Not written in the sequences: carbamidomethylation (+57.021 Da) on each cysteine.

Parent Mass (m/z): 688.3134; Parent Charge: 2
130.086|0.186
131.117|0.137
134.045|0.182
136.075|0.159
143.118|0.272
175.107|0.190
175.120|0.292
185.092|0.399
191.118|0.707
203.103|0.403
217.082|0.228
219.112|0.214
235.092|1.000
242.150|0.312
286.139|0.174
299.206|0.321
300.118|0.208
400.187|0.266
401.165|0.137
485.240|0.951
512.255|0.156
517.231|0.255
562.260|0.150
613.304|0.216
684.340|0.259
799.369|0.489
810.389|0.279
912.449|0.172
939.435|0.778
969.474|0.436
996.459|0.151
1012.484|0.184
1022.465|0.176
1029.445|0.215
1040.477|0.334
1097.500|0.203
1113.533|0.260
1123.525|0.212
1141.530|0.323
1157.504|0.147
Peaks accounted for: 134.045 = y1+, 136.075 = imm Y, 175.107 = TT-CO internal, 185.092 = TT-H2O internal, 191.118 = a2+, 203.103 = TT internal, 217.082 = y2-H2O+, 219.112 = b2+, 235.092 = y2+, 562.260 = b10-H2O++, 810.389 = b7+, 939.435 = b8+, 1012.484 = a9+, 1022.465 = b9-H2O+, 1029.445 = y9+, 1040.477 = b9+, 1113.533 = a10+, 1123.525 = b10-H2O+, 1141.530 = b10+, 1157.504 = y10+
Match: AFQGRSYETTTD
How sure: very strong, 99%
Next best: -
Formula: C58H86N16O23
Mass error: +5.1 ppm
Matched intensity: 54%
Bonds covered: 7 of 11
Neutral mass: 1374.612 Da

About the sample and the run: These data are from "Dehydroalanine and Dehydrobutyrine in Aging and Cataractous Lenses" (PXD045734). In terms of species, the sample is from Homo sapiens. Recorded for this sample: material: lens fiber cells; extract: urea-insoluble fraction; lens region: inner nucleus. Cleaved with trypsin. The instrument in this experiment was Q Exactive; ions were fragmented by HCD.